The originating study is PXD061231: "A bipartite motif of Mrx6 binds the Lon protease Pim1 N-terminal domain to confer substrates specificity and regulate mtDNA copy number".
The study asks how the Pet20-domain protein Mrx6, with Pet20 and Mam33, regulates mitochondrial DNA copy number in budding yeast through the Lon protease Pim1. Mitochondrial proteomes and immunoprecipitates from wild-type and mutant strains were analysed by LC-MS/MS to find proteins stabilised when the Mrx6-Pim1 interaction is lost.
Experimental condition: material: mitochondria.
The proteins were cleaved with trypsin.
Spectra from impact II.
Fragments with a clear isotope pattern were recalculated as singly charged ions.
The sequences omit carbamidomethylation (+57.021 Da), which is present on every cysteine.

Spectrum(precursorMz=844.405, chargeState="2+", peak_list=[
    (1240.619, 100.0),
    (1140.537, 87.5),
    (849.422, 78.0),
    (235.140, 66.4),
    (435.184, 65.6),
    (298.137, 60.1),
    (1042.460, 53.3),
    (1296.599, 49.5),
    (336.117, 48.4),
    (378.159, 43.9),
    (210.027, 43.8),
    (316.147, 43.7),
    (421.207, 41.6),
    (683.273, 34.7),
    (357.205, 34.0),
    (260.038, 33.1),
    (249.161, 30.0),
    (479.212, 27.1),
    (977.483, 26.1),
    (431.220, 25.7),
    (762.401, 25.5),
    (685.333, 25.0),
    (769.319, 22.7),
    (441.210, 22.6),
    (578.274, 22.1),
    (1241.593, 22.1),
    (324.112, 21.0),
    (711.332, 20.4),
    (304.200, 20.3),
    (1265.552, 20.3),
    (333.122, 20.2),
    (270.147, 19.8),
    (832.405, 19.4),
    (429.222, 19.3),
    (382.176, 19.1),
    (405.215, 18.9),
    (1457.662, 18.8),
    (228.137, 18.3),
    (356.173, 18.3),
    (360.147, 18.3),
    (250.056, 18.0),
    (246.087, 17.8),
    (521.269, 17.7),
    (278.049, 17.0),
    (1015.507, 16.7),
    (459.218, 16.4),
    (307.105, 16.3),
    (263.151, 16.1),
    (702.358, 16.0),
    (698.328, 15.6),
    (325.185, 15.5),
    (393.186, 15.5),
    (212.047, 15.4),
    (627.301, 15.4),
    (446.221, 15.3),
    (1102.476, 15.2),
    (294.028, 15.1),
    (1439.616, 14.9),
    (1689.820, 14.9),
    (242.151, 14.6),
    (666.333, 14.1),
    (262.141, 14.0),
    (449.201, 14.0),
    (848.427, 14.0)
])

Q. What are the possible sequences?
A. VYDGIYQSLAGQMSR, probability 0.90

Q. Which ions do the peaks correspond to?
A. 235.140 -> a2, 242.151 -> internal LAG, 336.117 -> internal YDG, 378.159 -> b3, 393.186 -> y3, 405.215 -> internal IYQ, 435.184 -> b4, 449.201 -> internal YDGI, 578.274 -> y5, 711.332 -> b6, 762.401 -> y7, 832.405 -> y8-NH3, 849.422 -> y8, 977.483 -> y9, 1140.537 -> y10

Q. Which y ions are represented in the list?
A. y3, y5, y7, y8, y9 and y10.